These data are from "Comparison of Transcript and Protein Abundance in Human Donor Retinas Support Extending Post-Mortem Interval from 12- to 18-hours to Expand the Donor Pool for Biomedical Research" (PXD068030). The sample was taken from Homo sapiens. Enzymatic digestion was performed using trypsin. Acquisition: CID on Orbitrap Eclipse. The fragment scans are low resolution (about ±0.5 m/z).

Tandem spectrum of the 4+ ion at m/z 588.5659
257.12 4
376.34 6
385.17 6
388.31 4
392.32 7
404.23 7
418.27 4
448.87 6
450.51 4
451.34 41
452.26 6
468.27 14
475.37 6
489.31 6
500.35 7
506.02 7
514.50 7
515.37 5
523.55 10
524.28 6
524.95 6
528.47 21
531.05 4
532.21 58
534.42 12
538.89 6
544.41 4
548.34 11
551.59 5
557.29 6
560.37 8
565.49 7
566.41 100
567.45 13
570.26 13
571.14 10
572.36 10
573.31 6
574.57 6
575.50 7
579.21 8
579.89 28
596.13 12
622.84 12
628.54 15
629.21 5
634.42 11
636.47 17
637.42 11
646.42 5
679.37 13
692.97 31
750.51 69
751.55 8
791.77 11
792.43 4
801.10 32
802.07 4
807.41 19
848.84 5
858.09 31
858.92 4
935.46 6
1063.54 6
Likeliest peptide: [+304.2071]-VIEHIMEDLDTNADK[+304.2071]
Match confidence: 99%
Chemical formula: C89[13C]14H169N21[15N]4O34S
Precursor error: +0.4 ppm
Explained intensity: 46%
From protein: Protein S100-A9 (S100A9, P06702)
Observed mass: 2350.234 Da
Peak labels: 451.34 (y1); 566.41 (y2); 404.23 (b1); 646.42 (b3); 636.47 (b8^2); 692.97 (b9^2); 750.51 (b10^2); 801.10 (b11^2); 858.09 (b12^2); 548.34 (y2-H2O); 628.54 (b3-H2O); 489.31 (a2); 452.26 (y1+i); 567.45 (y2+i)